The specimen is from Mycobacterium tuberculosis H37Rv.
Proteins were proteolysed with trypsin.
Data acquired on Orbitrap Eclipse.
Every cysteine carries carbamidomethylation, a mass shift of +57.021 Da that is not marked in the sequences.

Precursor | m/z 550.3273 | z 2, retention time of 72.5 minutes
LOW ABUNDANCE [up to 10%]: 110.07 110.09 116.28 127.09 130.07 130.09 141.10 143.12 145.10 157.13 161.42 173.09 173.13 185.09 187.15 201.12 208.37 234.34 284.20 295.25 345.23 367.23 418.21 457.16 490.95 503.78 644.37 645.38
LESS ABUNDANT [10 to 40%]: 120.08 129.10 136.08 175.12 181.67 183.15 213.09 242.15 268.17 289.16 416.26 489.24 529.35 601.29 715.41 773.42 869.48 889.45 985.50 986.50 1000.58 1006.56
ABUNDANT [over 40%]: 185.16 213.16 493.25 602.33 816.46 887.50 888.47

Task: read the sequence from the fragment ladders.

The precursor at m/z 550.3273 with charge 2+ has a neutral mass of 1098.640 Da.

y series (read from the C-terminus; start 19.018, water plus a proton):
y1 175.12: +156.10 = R
y2 289.16: +114.04 = N
y3 418.21: +129.05 = E
y4 489.24: +71.03 = A
y5 602.33: +113.09 = L/I
y6 715.41: +113.08 = L/I
y7 816.46: +101.05 = T
y8 887.50: +71.04 = A
y9 1000.58: +113.08 = L/I
What is left from the last y ion to MH+: 99.07 = V

b-ion series, N-terminus onward, starting at 1.007 (a proton):
b2 213.16: +212.15 = possibly L/I + V
b3 284.20: +71.04 = A

The matched sequence, VLATLLAENR, has a theoretical mass of 1098.640 Da. The masses do not tell L from I, so that choice is not read from the ladders.

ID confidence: 0.99
Assignments: {"175.12": "y_1", "289.16": "y_2", "418.21": "y_3", "489.24": "y_4", "602.33": "y_5", "715.41": "y_6", "816.46": "y_7", "887.50": "y_8", "1000.58": "y_9", "213.16": "b_2", "284.20": "b_3", "869.48": "y_8-H2O", "367.23": "b_4-H2O", "185.16": "a_2", "145.10": "int. AT-CO", "173.09": "int. AT"}
Apparently also in the isolation window: IPDEDLAGLR [z=2] - y_3 345.23, y_4 416.26, y_5 529.35, y_6 644.37, y_7 773.42, y_9 985.50